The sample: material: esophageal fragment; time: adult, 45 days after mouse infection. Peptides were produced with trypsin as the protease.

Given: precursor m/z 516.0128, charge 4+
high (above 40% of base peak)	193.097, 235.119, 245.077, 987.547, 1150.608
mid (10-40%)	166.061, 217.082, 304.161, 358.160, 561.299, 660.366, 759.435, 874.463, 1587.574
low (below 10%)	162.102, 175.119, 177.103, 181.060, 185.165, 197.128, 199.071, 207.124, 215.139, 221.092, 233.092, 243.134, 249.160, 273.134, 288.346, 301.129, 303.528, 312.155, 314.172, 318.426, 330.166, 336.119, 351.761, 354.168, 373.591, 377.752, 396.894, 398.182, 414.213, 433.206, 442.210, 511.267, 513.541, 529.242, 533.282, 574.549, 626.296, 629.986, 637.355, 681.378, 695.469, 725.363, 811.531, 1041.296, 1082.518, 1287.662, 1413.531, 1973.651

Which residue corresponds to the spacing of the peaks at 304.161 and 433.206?
For a gap of 129.045, the match is glutamate (E), with residue mass 129.043.

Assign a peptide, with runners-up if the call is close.
GYDELVPHYIDVVKEER, probability 99%

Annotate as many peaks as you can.
175.119: y(1) +R; 304.161: y(2) +E; 433.206: y(3) +E; 561.299: y(4) +K; 660.366: y(5) +V; 759.435: y(6) +V; 874.463: y(7) +D; 987.547: y(8) +I; 1150.608: y(9) +Y; 1287.662: y(10) +H; 221.092: b(2) +GY; 336.119: b(3) +D; 193.097: a(2); 197.128: VP internal; 207.124: PH-CO internal; 215.139: EL-CO internal; 217.082: DE-CO internal; 235.119: PH internal; 243.134: EL internal; 245.077: DE internal; 273.134: HY-CO internal; 301.129: HY internal; 314.172: DVV internal; 358.160: DEL internal; 398.182: PHY internal; 414.213: HYI internal; 511.267: PHYI internal; 529.242: HYID internal; 626.296: PHYID internal; 725.363: PHYIDV internal

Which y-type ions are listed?
y1, y2, y3, y4, y5, y6, y7, y8, y9 and y10.

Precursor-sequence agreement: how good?
Since the calculated m/z is 516.0126, the error works out to +0.3 ppm.